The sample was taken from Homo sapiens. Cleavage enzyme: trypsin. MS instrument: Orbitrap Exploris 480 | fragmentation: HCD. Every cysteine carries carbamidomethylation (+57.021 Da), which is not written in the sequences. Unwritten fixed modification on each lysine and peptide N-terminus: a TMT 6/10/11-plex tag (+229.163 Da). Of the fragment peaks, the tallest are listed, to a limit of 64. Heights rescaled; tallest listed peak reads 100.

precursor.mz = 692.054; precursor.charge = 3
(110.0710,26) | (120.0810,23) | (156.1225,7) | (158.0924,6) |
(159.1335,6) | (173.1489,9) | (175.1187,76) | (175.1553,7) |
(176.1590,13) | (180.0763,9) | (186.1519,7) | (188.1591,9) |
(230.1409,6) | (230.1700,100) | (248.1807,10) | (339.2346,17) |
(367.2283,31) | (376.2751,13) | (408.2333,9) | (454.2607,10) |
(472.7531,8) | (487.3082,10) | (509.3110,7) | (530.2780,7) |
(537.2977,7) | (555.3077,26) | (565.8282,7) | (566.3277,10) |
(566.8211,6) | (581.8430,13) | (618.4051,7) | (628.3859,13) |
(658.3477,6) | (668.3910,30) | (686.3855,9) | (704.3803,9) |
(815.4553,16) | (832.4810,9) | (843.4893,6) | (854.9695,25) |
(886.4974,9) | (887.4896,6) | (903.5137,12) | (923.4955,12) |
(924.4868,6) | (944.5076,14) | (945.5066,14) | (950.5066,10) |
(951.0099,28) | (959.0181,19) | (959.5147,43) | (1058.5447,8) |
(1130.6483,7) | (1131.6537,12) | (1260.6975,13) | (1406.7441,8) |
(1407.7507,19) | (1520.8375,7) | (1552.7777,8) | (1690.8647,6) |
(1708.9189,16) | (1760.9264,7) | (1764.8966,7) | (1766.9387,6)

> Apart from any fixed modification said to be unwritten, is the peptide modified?
None.

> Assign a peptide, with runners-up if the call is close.
* HSTIFENLANKADR (prob. 99%)

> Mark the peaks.
175.12 y1 +R | 832.48 y5 | 903.51 y6 +A | 1130.65 y8 +NL | 565.83 y8++ | 1406.74 y10 +FE | 367.23 b1 +H | 454.26 b2 +S | 555.31 b3 +T | 668.39 b4 +I | 815.46 b5 +F | 408.23 b5++ | 944.51 b6 +E | 472.75 b6++ | 1058.54 b7 +N | 950.51 b13++ | 158.09 y1-NH3 | 886.50 y6-NH3 | 537.30 b3-H2O | 339.23 a1 | 110.07 imm(H) | 120.08 imm(F) | 230.17 tag ion | 566.33 y8++ 13C | 945.51 b6 13C

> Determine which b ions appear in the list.
b1, b2, b3, b4, b5, b6, b7 and b13.

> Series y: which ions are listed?
y1, y5, y6, y8 and y10.

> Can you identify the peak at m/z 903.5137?
Assignment for m/z 903.5137: y6, i.e. the last 6 residues (ANKADR), charge 1+.

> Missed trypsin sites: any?
1 found, after K11.